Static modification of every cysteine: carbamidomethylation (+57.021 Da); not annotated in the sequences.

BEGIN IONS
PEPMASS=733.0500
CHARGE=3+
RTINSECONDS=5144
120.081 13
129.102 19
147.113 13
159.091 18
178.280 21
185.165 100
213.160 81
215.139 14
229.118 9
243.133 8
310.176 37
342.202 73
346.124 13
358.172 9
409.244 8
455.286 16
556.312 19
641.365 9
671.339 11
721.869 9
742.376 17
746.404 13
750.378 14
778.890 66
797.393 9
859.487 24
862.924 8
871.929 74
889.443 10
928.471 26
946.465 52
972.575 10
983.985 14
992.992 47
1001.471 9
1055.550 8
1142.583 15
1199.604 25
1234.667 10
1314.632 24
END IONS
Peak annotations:
ion	m/z
immonium F	120.081
y(1)-H2O	129.102
y(1)	147.113
immonium W	159.091
a(2)	185.165
b(2)	213.160
int. EL-CO	215.139
int. VE	229.118
int. EL	243.133
y(2)	310.176
b(3)	342.202
int. GGKD	358.172
y(3)	409.244
b(4)	455.286
y(4)	556.312
b(5)	641.365
y(5)	671.339
y(13)++	721.869
y(6)	742.376
y(14)++	750.378
y(15)++	778.890
y(16)-H2O++	862.924
y(16)++	871.929
y(7)	889.443
y(17)++	928.471
y(8)	946.465
y(18)-H2O++	983.985
y(18)++	992.992
b(10)	1055.550
y(10)	1142.583
y(11)	1199.604
y(12)	1314.632
Proposed peptides:
#1 LVELWGGKDGPVGFADFVYK - very high
Formula: C106H153N23O28
Precursor error: +1.2 ppm
From protein: Exportin-T (XPOT, O43592)
Protein positions: 852-871
Species: Homo sapiens
Residues the ladder does not order: L1-V2, P11-V12

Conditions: The sample analysed here came from Homo sapiens. The study asks how the lysosomal protein TMEM55B coordinates cellular responses to oxidative stress. GFP-tagged TMEM55B (wild type or the PPXY-motif mutant P66A) was immunoprecipitated from U2OS cells treated with or without sodium arsenite, and the interactors and ubiquitination sites of TMEM55B were identified by mass spectrometry. Enzyme used for proteolysis: trypsin. Fragmentation by HCD; spectra measured on Orbitrap Fusion Lumos.